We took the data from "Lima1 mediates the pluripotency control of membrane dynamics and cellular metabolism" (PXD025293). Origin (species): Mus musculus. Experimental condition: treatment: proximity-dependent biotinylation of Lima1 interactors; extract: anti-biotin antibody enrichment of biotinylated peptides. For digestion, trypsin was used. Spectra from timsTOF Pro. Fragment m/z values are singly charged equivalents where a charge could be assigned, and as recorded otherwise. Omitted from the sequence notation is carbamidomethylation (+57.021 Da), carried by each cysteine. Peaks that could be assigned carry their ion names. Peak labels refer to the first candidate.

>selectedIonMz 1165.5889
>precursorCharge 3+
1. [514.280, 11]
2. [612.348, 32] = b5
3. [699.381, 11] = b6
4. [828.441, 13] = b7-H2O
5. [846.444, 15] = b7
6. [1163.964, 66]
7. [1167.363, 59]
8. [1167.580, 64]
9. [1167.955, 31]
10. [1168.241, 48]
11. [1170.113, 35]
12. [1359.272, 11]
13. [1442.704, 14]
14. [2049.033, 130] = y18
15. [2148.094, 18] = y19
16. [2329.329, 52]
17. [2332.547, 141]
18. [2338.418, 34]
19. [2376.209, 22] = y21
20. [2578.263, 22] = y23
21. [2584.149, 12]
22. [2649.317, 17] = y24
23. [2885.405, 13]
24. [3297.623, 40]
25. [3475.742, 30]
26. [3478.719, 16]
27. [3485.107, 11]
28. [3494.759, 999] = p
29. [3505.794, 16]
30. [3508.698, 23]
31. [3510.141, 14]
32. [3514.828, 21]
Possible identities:
1. VVQWVSFADSDIVPPASTWVFPTLGIM[+15.9949]HHNK 0.55